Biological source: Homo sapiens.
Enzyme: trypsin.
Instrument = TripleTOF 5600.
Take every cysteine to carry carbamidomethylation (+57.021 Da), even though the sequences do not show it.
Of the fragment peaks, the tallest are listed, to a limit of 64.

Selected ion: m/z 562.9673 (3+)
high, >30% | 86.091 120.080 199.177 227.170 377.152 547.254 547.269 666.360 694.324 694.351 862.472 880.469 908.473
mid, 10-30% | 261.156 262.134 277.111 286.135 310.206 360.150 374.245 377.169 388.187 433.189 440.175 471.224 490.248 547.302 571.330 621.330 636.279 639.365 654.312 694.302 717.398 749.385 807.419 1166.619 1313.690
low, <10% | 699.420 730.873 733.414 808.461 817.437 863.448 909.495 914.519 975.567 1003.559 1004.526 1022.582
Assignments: 120.080: imm(F), 199.177: a2, 374.245: b3, 377.169: y3, 490.248: y4, 547.269: y5, 666.360: b5, 694.351: y6, 730.873: y12 2+, 807.419: y7, 862.472: b7-H2O, 880.469: b7, 908.473: y8, 975.567: b8-H2O, 1003.559: y9-H2O, 1004.526: y9-NH3, 1166.619: y10-H2O
Rank 1: LLFEYLTLFGIDDK
Assignment confidence: 99%
Monoisotopic mass: 1685.8916 Da
Intensity explained: 46%
Backbone bonds with an ion: 9 of 13
Organism: Homo sapiens
Observed mass: 1685.880 Da